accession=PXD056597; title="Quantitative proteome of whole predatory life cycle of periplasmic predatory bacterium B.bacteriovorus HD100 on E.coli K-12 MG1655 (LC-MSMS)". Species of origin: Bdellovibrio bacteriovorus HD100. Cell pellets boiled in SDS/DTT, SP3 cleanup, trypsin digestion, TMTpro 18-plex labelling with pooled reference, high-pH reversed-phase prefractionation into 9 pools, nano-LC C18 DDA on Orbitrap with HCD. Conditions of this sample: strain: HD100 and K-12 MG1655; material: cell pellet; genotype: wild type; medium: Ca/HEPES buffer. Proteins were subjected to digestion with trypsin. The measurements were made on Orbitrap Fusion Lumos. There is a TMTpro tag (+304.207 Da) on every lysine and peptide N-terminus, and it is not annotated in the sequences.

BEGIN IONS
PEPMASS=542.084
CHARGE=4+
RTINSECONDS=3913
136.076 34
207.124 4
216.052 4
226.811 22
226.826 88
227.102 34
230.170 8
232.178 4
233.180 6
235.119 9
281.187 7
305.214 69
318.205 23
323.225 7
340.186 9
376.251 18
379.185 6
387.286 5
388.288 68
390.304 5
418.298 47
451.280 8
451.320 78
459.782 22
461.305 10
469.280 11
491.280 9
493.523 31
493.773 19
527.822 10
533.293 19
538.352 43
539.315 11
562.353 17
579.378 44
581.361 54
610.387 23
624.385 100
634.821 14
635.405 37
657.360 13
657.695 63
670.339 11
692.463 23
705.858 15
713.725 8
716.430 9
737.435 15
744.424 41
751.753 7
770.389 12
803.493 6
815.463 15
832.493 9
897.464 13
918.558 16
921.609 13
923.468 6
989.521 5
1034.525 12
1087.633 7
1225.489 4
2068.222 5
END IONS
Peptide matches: {"IYYAKPELQK": "50%", "IYYAKPEIQK": "50%"}
Explained peaks under the best match:
| m/z | ion |
|---|---|
| 136.076 | Y immonium |
| 305.214 | tag ion |
| 340.186 | PEL internal |
| 390.304 | a1 |
| 418.298 | b1 |
| 451.320 | y1 |
| 459.782 | y5^2 |
| 562.353 | y2-NH3 |
| 579.378 | y2 |
| 581.361 | b2 |
| 624.385 | b5^2 |
| 692.463 | y3 |
| 716.430 | a3 |
| 737.435 | b7^2 |
| 744.424 | b3 |
| 803.493 | y4-H2O |
| 815.463 | b4 |
| 918.558 | y5 |